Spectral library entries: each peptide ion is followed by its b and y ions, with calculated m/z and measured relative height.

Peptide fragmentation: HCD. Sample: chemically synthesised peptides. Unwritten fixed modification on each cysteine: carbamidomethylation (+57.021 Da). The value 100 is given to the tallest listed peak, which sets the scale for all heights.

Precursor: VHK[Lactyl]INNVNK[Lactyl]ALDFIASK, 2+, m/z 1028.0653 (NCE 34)
147.113 = 15 y1
234.145 = 22 y2
237.135 = 74 b2
305.182 = 35 y3
418.266 = 14 y4
437.251 = 100 b3
550.335 = 20 b4
565.334 = 18 y5
596.328 = 18 b9^2
631.846 = 7 b10^2
664.378 = 6 b5
680.361 = 16 y6
778.421 = 15 b6
793.445 = 12 y7
864.483 = 14 y8
877.489 = 17 b7
978.531 = 8 y16^2
991.532 = 9 b8
1064.599 = 7 y9
1178.642 = 14 y10
1191.648 = 11 b9
1262.685 = 12 b10
1277.710 = 7 y11
1375.769 = 6 b11
1391.753 = 8 y12
1490.796 = 9 b12
1505.796 = 16 y13
1618.880 = 12 y14
1637.865 = 5 b13
1750.949 = 3 b14
1818.996 = 8 y15

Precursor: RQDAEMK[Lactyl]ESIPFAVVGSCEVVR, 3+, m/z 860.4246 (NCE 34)
175.119 = 66 y1
274.187 = 16 y2
373.256 = 9 y3
400.194 = 21 b3
466.219 = 20 b7^2
471.231 = 9 b4
502.298 = 7 y4
530.740 = 5 b8^2
574.256 = 9 b9^2
600.274 = 35 b5
731.314 = 51 b6
788.377 = 6 b13^2
806.383 = 54 y7
887.446 = 12 b15^2
931.430 = 26 b7
1055.021 = 13 y18^2
1060.473 = 26 b8
1147.505 = 67 b9
1260.589 = 100 b10

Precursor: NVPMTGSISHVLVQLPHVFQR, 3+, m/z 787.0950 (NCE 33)
175.119 = 11 y1
214.119 = 21 b2
303.178 = 5 y2
311.171 = 4 b3
343.690 = 6 y5^2
392.217 = 17 y6^2
448.759 = 3 y7^2
450.246 = 14 y3
549.314 = 11 y4
686.373 = 7 y5
736.928 = 3 y12^2
780.444 = 9 y13^2
783.426 = 100 y6
836.986 = 4 y14^2
880.502 = 4 y15^2
896.510 = 26 y7
909.013 = 10 y16^2
959.536 = 31 y17^2
1024.569 = 34 y8
1025.057 = 15 y18^2
1073.583 = 56 y19^2
1123.637 = 29 y9
1236.721 = 47 y10
1335.790 = 19 y11
1472.849 = 7 y12
1559.880 = 12 y13

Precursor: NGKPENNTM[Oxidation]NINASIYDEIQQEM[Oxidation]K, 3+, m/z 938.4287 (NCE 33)
147.113 = 27 y1
294.148 = 35 y2
423.191 = 20 y3
551.249 = 36 y4
558.741 = 32 b10^2
679.308 = 21 y5
707.823 = 16 b13^2
792.392 = 46 y6
921.435 = 34 y7
1036.462 = 43 y8
1116.474 = 37 b10
1199.525 = 100 y9
1312.609 = 24 y10
1399.641 = 23 y11

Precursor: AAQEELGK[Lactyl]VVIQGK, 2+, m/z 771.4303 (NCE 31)
143.081 = 70 b2
147.113 = 54 y1
204.134 = 89 y2
271.140 = 60 b3
332.193 = 71 y3
400.183 = 90 b4
445.277 = 77 y4
450.227 = 5 b8^2
529.225 = 31 b5
544.345 = 82 y5
643.414 = 17 y6
698.378 = 48 b13^2
699.331 = 21 b7
843.530 = 12 y7
900.551 = 93 y8
1013.635 = 100 y9
1097.584 = 3 b10
1142.678 = 33 y10
1210.668 = 12 b11
1271.721 = 33 y11

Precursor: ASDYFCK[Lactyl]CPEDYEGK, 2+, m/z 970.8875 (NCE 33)
147.113 = 64 y1
333.177 = 82 y3
496.240 = 100 y4
611.267 = 21 y5
1445.535 = 21 b11

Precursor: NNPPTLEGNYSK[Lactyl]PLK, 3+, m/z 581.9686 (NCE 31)
147.113 = 81 y1
229.093 = 42 b2
260.197 = 18 y2
326.146 = 21 b3
357.250 = 100 y3
404.234 = 5 y6^2
423.199 = 9 b4
524.246 = 20 b5
557.366 = 27 y4
637.330 = 31 b6
644.398 = 30 y5
661.354 = 1 y11^2
709.880 = 2 y12^2
758.406 = 25 y13^2
766.373 = 13 b7
799.396 = 1 b14^2
807.461 = 27 y6
823.394 = 10 b8
921.504 = 7 y7
937.437 = 17 b9
978.525 = 17 y8
1100.501 = 5 b10
1107.568 = 15 y9
1321.700 = 2 y11
1418.753 = 1 y12

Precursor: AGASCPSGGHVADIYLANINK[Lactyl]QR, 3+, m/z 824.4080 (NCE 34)
129.066 = 12 b2
175.119 = 40 y1
200.103 = 15 b3
287.135 = 14 b4
303.178 = 15 y2
503.294 = 11 y3
617.337 = 60 y4
730.421 = 29 y5
844.464 = 71 y6
915.501 = 100 y7
1013.029 = 21 y18^2
1028.585 = 46 y8
1191.648 = 37 y9
1304.732 = 12 y10
1419.759 = 13 y11
1490.796 = 26 y12
1589.865 = 10 y13

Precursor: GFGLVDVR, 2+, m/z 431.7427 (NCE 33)
175.119 = 89 y1
262.119 = 60 b3
274.187 = 3 y2
375.203 = 5 b4
403.232 = 3 y7^2
474.271 = 8 b5
488.283 = 100 y4
601.367 = 97 y5

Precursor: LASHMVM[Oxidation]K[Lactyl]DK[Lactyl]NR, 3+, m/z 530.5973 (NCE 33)
175.119 = 47 y1
185.128 = 31 b2
272.160 = 9 b3
289.162 = 39 y2
320.168 = 5 b6^2
402.714 = 6 y5^2
409.219 = 11 b4
476.232 = 6 y6^2
489.278 = 89 y3
540.260 = 31 b5
604.305 = 100 y4
639.328 = 30 b6
651.315 = 6 b10^2
659.816 = 18 y9^2
703.332 = 24 y10^2
738.850 = 31 y11^2
786.364 = 15 b7
804.421 = 85 y5
951.456 = 22 y6
1050.525 = 26 y7
1181.565 = 29 y8

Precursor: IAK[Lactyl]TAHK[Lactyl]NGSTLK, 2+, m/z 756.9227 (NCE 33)
147.113 = 47 y1
185.128 = 15 b2
260.197 = 30 y2
361.245 = 16 y3
385.245 = 67 b3
448.277 = 4 y4
478.762 = 16 y8^2
486.292 = 13 b4
504.777 = 4 b8^2
505.298 = 14 y5
514.280 = 22 y9^2
533.288 = 14 b9^2
557.329 = 7 b5
564.804 = 26 y10^2
619.341 = 42 y6
664.862 = 78 y11^2
694.388 = 17 b6
700.381 = 82 y12^2
819.457 = 46 y7
894.504 = 26 b7
956.516 = 82 y8
1008.547 = 11 b8
1027.553 = 65 y9
1065.569 = 13 b9
1128.601 = 100 y10
1152.601 = 15 b10
1253.648 = 18 b11
1328.717 = 28 y11
1366.733 = 14 b12
1399.754 = 9 y12

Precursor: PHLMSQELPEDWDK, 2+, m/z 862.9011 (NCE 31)
147.113 = 11 y1
235.119 = 100 b2
262.140 = 13 y2
348.203 = 22 b3
412.192 = 1 b7^2
448.219 = 12 y3
451.716 = 1 y7^2
479.243 = 6 b4
563.246 = 8 y4
566.276 = 2 b5
580.267 = 1 y9^2
639.295 = 1 b11^2
692.289 = 1 y5
694.334 = 3 b6
789.341 = 49 y6
814.375 = 13 y13^2
823.377 = 8 b7
902.425 = 10 y7
936.461 = 15 b8
1031.468 = 7 y8
1033.514 = 1 b9
1159.527 = 3 y9
1162.556 = 1 b10
1246.559 = 11 y10
1277.583 = 2 b11
1377.599 = 17 y11
1463.662 = 1 b12
1490.683 = 13 y12